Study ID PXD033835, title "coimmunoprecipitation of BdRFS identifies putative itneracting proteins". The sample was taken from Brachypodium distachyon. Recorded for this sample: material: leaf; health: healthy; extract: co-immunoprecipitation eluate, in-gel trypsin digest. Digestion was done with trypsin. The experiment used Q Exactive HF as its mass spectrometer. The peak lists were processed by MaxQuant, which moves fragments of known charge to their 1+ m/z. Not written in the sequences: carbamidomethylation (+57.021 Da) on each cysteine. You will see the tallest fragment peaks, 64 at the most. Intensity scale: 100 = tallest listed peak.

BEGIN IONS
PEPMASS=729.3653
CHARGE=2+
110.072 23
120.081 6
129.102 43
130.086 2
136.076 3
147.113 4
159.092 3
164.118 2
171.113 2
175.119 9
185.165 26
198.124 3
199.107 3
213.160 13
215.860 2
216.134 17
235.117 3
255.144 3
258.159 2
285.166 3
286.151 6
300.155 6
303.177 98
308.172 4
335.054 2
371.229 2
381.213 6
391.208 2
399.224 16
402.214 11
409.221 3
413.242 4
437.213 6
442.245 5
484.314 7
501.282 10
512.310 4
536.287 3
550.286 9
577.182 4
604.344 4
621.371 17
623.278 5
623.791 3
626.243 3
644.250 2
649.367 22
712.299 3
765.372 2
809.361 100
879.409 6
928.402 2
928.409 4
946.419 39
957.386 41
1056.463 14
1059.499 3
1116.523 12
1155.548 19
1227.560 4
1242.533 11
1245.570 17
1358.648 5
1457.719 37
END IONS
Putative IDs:
#1 VIEGLHPMYDQR 0.99
Mods: none; Precursor error: +1.9 ppm; Matched intensity: 69%; Cleavages seen: 8 of 11; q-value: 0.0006; Source protein: Phosphoribulokinase (LOC100837995, I1ICV8); Location: 176-187; Organism: Brachypodium distachyon; Observed mass: 1456.716 Da
Fragment ions: 175.119 -> y1 +R, 303.177 -> y2 +Q, 809.361 -> y6, 946.419 -> y7 +H, 1059.499 -> y8 +L, 1116.523 -> y9 +G, 1245.570 -> y10 +E, 1358.648 -> y11 +I, 213.160 -> b2 +VI, 399.224 -> b4 +EG, 512.310 -> b5 +L, 649.367 -> b6 +H, 1155.548 -> b10, 285.166 -> y2-H2O, 286.151 -> y2-NH3, 928.409 -> y7-H2O, 1227.560 -> y10-H2O, 381.213 -> b4-H2O, 185.165 -> a2, 371.229 -> a4, 484.314 -> a5, 621.371 -> a6, 1457.719 -> precursor, 171.113 -> int(GL), 235.117 -> int(HP), 300.155 -> int(IEG), 308.172 -> int(GLH), 413.242 -> int(IEGL), 437.213 -> int(EGLH), 110.072 -> immonium H, 136.076 -> immonium Y